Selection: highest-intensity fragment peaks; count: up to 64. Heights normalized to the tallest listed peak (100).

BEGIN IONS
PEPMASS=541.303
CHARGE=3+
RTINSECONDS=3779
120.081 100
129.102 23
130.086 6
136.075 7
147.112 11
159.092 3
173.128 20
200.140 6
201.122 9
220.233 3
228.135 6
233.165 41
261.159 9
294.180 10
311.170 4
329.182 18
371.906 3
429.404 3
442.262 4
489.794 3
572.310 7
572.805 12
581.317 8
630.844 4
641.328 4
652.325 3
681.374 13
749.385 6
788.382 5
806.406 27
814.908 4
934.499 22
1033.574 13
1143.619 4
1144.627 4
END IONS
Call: FLTVQVKGPTQEFK
How sure: 99%
Explained intensity: 93%
Protein's organism: Homo sapiens
Annotation: 120.081: Imm-F; 129.102: y(1)-H2O; 130.086: y(1)-NH3; 147.112: y(1); 173.128: TV-CO internal; 200.140: VQ-CO internal; 201.122: TV internal; 228.135: VQ internal; 233.165: a(2); 261.159: b(2); 294.180: y(2); 311.170: TVQ-H2O internal; 329.182: TVQ internal; 442.262: LTVQ internal; 572.310: b(5)-NH3; 572.805: y(10)-NH3++; 581.317: y(10)++; 630.844: y(11)++; 652.325: y(5); 681.374: y(12)++; 749.385: y(6); 788.382: y(7)-H2O; 806.406: y(7); 934.499: y(8); 1033.574: y(9); 1143.619: y(10)-H2O; 1144.627: y(10)-H2O isotope

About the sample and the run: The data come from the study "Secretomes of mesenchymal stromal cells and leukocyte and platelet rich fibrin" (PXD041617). Taxon: Homo sapiens. Conditions of this sample: material: L-PRF conditioned medium; extract: conditioned medium, 3 kDa ultrafiltration. The protease used was trypsin. Instrument used: LTQ Orbitrap Elite. Fragmentation used: HCD.